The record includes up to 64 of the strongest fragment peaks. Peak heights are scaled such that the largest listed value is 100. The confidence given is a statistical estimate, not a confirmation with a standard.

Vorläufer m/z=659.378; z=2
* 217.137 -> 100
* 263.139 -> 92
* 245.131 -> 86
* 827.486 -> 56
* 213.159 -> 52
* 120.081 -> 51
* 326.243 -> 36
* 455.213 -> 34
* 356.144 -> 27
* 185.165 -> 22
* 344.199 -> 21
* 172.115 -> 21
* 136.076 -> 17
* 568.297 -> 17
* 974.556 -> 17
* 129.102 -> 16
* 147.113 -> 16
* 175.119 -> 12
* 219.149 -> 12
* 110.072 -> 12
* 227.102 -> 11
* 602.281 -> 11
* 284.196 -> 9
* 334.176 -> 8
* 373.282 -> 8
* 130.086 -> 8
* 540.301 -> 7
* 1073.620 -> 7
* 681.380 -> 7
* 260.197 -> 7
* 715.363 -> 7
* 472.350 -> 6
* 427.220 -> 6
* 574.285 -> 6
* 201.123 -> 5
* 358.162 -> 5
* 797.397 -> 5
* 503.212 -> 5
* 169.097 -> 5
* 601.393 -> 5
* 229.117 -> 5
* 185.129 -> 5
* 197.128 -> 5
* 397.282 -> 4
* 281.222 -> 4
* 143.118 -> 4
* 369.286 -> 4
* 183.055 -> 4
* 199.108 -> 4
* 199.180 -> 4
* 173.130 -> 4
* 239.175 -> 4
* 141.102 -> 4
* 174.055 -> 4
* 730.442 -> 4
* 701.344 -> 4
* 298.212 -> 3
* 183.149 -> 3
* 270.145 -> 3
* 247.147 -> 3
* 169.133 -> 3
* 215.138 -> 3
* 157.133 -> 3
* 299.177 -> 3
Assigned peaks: 147.113: y1 | 260.197: y2 | 373.282: y3 | 472.350: y4 | 601.393: y5 | 730.442: y6 | 827.486: y7 | 974.556: y8 | 1073.620: y9 | 245.131: b2 | 344.199: b3 | 129.102: y1-H2O | 130.086: y1-NH3 | 217.137: a2 | 185.165: internal LV-CO | 199.108: internal PE-CO | 201.123: internal EV-CO | 213.159: internal LV | 227.102: internal PE | 229.117: internal EV | 326.243: internal VIL | 356.144: internal PEE | 358.162: internal EEV | 455.213: internal PEEV | 503.212: internal FPEE | 568.297: internal PEEVI | 681.380: internal PEEVIL | 120.081: Imm-F
Matches:
- MLVFPEEVILK: 0.99
Modifications: none
Calculated mass: 1316.7414 Da
Matched intensity: 67%
Backbone bonds with an ion: 9 of 10
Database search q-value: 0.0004
Precursor neutral mass: 1316.741 Da
Order not shown by the fragments: M1-L2

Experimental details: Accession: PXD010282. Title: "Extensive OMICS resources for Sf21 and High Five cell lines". Species in the dataset: Spodoptera frugiperda and Trichoplusia ni. Recorded for this sample: strain: Sf21; material: cells; extract: tryptic peptides, high pH reversed-phase prefractionated; method: MaxQuant Andromeda peak list, HCD FTMS. The proteins were cleaved with trypsin. Peaks come from MaxQuant's processed lists, in which most multiply charged fragments are given as 1+.